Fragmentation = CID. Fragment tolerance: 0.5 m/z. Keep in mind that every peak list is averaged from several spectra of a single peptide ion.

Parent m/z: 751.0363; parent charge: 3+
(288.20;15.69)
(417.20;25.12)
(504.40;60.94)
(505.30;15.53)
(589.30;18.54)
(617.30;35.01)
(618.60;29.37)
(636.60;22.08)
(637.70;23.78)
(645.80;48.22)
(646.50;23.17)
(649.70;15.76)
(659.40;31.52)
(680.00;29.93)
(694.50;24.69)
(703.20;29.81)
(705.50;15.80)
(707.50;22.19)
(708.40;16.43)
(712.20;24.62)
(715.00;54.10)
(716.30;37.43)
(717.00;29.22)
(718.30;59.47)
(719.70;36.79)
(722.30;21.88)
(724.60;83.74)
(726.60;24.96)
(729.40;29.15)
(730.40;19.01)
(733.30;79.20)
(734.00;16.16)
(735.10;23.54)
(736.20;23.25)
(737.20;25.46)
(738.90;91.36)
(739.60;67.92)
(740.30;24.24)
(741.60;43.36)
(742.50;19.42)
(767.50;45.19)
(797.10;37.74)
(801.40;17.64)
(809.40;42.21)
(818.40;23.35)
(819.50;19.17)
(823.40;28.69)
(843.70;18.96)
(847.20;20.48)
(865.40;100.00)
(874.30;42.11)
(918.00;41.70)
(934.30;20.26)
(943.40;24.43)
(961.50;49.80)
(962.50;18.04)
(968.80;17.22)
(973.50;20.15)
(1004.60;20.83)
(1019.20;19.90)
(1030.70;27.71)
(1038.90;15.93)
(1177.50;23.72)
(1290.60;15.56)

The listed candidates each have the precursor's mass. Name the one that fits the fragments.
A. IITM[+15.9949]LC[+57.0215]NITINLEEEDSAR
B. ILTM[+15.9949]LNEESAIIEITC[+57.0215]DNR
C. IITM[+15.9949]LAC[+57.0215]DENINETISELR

Best fit: C
Count of matched b and y ions: 1 for A, 2 for B and 14 for C.

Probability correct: 99%
Peak identities: 288.20 [y2]; 417.20 [y3]; 504.40 [y4]; 617.30 [y5]; 718.30 [y6]; 961.50 [y8]; 717.00 [y12++]; 797.10 [y13++]; 934.30 [b8]; 1177.50 [b10]; 589.30 [b10++]; 1290.60 [b11]; 645.80 [b11++]; 703.20 [b12++]; 767.50 [b13++]; 874.30 [b15++]; 918.00 [b16++]; 1038.90 [b18++]; 943.40 [y8-H2O]; 801.40 [b7-H2O]; 865.40 [b15-H2O++]; 973.50 [b17-H2O++]; 659.40 [b6 or y11++]; 505.30 [y4 M+1]